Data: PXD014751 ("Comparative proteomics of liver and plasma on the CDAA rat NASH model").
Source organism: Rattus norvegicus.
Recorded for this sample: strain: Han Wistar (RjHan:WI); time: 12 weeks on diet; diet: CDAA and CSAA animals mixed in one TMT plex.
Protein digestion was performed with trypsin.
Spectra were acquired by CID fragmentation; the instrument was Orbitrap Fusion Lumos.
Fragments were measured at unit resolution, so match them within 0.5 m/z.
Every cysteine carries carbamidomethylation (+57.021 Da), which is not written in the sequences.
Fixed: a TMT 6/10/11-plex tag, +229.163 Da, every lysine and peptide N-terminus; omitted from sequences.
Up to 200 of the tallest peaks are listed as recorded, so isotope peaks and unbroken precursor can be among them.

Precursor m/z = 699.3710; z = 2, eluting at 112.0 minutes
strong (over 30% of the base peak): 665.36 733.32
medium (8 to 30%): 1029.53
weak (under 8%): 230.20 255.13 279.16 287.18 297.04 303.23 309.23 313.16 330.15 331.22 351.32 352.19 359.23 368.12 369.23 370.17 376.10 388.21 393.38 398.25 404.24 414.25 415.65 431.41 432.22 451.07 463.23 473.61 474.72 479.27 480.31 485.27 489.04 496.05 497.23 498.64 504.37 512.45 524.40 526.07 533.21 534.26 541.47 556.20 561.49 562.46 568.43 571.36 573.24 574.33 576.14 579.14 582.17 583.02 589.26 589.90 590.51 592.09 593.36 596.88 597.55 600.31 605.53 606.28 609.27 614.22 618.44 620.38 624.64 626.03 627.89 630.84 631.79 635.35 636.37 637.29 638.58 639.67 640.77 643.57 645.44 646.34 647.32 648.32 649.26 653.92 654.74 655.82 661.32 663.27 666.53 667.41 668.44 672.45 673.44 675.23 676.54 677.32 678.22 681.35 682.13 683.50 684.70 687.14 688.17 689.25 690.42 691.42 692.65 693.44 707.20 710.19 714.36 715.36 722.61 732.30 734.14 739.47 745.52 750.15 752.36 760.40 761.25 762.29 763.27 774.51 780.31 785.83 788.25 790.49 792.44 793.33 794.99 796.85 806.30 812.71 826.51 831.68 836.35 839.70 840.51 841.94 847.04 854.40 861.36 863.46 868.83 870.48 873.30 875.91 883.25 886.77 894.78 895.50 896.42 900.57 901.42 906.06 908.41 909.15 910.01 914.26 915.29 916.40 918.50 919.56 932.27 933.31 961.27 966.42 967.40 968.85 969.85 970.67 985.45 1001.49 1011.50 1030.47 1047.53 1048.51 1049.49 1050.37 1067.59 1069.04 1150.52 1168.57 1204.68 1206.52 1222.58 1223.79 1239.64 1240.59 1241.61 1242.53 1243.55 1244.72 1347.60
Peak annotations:
y3 +PPR 369.23
y6 +PAQ 665.36
y8 +WD 966.42
y9 +T 1067.59
b4 733.32
b7 +PAQ 1029.53
precursor-H2O^2+ 690.42
y3 isotope 370.17
y6 isotope 666.53
b4 isotope 734.14
y8 isotope 967.40
b7 isotope 1030.47
Proposed sequence: TTWDPAQPPR 0.99
Explained intensity: 70%; Backbone bonds with an ion: 4 of 9; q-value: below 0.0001; Measured neutral mass: 1396.727 Da; Order not fixed by the main ion series: W3-D4, P5-Q7, P8-R10